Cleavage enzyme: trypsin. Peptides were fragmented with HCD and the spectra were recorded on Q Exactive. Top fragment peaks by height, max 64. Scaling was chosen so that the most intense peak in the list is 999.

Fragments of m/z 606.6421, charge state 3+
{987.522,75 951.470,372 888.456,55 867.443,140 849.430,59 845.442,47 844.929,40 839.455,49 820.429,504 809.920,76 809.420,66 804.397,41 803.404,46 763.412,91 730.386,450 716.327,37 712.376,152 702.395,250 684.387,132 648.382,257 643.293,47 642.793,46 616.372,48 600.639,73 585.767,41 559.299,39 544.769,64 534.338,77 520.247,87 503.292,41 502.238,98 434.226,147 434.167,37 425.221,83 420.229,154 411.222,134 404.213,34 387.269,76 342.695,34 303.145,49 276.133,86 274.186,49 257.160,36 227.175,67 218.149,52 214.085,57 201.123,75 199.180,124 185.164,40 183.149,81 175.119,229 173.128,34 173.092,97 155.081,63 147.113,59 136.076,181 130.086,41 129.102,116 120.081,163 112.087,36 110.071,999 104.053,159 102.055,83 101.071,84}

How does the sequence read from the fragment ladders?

The uncharged mass of the precursor at m/z 606.6421 (3+) is 1816.904 Da.

The y series is read from the C-terminus and starts from water plus a proton (19.018):
y1 175.119: +156.101 = R
y2 274.186: +99.067 = V
y3 387.269: +113.083 = L/I
y4 534.338: +147.069 = F
y5 648.382: +114.044 = N
y6 763.412: +115.030 = D
y7 820.429: +57.017 = G
y8 951.470: +131.041 = M
Intact peptide (MH+) less the final y ion: 866.44 = an unread stretch

For the b series, read from the N-terminus and start from a proton (1.007):
b 520.247: +519.240 = an unread stretch
b 730.386: +210.139 = perhaps L/I + P (order unknown)
b 867.443: +137.057 = H

Together the steps give [519.240 Da][210.139 Da]HMGDNFLVR, with each open stretch written as its mass. L is written for L/I.

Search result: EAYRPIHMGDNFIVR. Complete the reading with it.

519.240: EAYR, 519.244 by calculation
210.139: PI, 210.137 by calculation
Its calculated mass is 1816.904 Da, and the precursor gives 1816.904.

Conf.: almost certain
Peak assignments: 175.119 -> y1, 274.186 -> y2, 387.269 -> y3, 534.338 -> y4, 648.382 -> y5, 763.412 -> y6, 820.429 -> y7, 951.470 -> y8, 544.769 -> y9^2+, 809.420 -> y13^2+, 844.929 -> y14^2+, 520.247 -> b4, 730.386 -> b6, 867.443 -> b7, 434.226 -> b7^2+, 585.767 -> b10^2+, 642.793 -> b11^2+, 716.327 -> b12^2+, 257.160 -> y2-NH3, 803.404 -> y7-NH3, 502.238 -> b4-H2O, 712.376 -> b6-H2O, 849.430 -> b7-H2O, 425.221 -> b7-H2O^2+, 102.055 -> a1, 173.092 -> a2, 702.395 -> a6, 839.455 -> a7, 600.639 -> precursor-H2O^3+, 434.167 -> int GDNF, 104.053 -> M immonium, 110.071 -> H immonium, 112.087 -> R-NH3 immonium, 120.081 -> F immonium, 136.076 -> Y immonium, 643.293 -> b11^2+ isotope, 809.920 -> y13^2+ isotope